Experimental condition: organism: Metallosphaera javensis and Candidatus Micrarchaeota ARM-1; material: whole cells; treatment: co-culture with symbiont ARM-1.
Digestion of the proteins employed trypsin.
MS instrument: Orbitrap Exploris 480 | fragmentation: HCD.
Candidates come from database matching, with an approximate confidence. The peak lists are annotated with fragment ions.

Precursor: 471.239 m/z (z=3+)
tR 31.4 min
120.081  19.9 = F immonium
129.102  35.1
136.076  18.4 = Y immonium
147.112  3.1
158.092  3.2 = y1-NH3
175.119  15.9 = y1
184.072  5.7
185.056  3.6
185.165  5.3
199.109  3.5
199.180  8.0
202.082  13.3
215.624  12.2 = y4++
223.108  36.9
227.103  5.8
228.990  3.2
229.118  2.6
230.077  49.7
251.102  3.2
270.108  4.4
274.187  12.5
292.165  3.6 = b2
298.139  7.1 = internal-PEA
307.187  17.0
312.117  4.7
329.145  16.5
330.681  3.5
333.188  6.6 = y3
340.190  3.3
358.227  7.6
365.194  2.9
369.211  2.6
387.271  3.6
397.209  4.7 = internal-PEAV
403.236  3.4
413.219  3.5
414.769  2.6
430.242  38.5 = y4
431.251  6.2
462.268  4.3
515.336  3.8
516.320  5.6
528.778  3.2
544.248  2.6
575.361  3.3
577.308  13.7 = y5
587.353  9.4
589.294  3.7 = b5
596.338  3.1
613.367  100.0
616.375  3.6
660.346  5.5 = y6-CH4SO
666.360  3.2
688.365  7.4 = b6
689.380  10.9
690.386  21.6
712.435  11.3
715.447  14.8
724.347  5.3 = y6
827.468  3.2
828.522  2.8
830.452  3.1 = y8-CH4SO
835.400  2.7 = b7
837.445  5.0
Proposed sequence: YKPEAVM[+15.9949]FPGTR
Assignment confidence: confident
Modified residues: oxidation on M7
Molecular formula: C64H98N16O18S
Calculated monoisotopic mass: 1410.6966 Da
Backbone bonds with an ion: 7 of 11
Observed mass: 1410.695 Da
Residues the ladder does not order: Y1-K2, P3-A5, G10-T11